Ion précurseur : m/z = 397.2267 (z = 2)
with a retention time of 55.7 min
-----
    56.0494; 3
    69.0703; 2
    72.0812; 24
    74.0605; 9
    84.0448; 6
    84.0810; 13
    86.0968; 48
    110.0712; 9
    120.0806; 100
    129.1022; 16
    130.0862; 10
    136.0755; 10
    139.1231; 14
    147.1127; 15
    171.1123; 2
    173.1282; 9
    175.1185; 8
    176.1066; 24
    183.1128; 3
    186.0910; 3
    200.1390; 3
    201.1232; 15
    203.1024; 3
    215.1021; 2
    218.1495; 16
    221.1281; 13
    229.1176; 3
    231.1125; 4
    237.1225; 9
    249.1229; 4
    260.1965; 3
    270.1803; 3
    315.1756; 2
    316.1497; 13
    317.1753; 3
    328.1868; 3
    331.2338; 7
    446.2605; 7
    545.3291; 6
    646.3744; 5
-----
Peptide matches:
* FTVDIAK 99%
Modifications: none; Formula: C37H60N8O11; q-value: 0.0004; Source protein: Protein kinase (A0A3Q0KIA3); Residues: 304-310; Protein's organism: Schistosoma mansoni; Stretches of unproven order: none
Peak assignments:
-----
    56.0494; 3 ?
    69.0703; 2 ?
    72.0812; 24 immonium V
    74.0605; 9 immonium T
    84.0448; 6 ?
    84.0810; 13 immonium K-NH3
    86.0968; 48 immonium L/I
    110.0712; 9 ?
    120.0806; 100 immonium F
    129.1022; 16 y1-H2O
    130.0862; 10 y1-NH3
    136.0755; 10 ?
    139.1231; 14 ?
    147.1127; 15 y1
    171.1123; 2 ?
    173.1282; 9 ?
    175.1185; 8 ?
    176.1066; 24 ?
    183.1128; 3 ?
    186.0910; 3 ?
    200.1390; 3 y2-H2O
    201.1232; 15 y2-NH3
    203.1024; 3 ?
    215.1021; 2 internal-VD
    218.1495; 16 y2
    221.1281; 13 a2
    229.1176; 3 internal-DI
    231.1125; 4 b2-H2O
    237.1225; 9 ?
    249.1229; 4 b2
    260.1965; 3 ?
    270.1803; 3 ?
    315.1756; 2 y6-NH3²⁺
    316.1497; 13 internal-TVD
    317.1753; 3 ?
    328.1868; 3 internal-VDI
    331.2338; 7 y3
    446.2605; 7 y4
    545.3291; 6 y5
    646.3744; 5 y6
-----

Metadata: The sample is from Schistosoma mansoni. Conditions of this sample: material: male posterior third (back end); time: adult, 45 days after mouse infection; sex: male. The proteins had been digested by trypsin.